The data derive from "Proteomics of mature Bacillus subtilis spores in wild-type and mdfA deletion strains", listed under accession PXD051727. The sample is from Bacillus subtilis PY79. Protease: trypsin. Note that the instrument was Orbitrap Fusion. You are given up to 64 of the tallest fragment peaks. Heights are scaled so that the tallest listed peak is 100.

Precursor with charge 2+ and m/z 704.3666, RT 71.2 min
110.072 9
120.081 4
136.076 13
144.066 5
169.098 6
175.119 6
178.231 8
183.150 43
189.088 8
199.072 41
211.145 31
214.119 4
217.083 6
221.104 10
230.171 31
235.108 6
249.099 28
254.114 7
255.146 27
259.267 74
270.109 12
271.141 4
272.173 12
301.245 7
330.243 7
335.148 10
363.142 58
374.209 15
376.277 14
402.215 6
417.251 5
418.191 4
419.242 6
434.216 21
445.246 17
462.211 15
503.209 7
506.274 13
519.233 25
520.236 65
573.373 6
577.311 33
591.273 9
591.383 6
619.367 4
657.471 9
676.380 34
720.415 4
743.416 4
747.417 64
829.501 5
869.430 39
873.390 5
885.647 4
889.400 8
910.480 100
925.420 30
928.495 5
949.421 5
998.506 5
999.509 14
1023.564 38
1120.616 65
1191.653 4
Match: DTAPLYAVASFPR
Match probability: 0.99
Chemical formula: C65H98N16O19; Error: -0.5 ppm; Matched intensity: 51%; Cleavages seen: 11 of 12; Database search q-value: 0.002; Protein: Uncharacterized protein YjdH (yjdH, O31649); Location: 92-104; Organism: Bacillus subtilis; Residues the ladder does not order: D1-T2
Peak labels:
910.480	y_8
1120.616	y_10
747.417	y_7
183.150	int. PL-28
199.072	b_2-18
1023.564	y_9
676.380	y_6
577.311	y_5
211.145	int. PL
255.146	y_2-17
445.246	int. APLY
374.209	y_7^2
506.274	y_4
136.076	imm. Y
272.173	y_2
270.109	b_3-18
189.088	a_2
235.108	int. YA
402.215	y_3-17
175.119	y_1
419.242	y_3
169.098	int. AP
217.083	b_2
120.081	imm. F
1191.653	y_11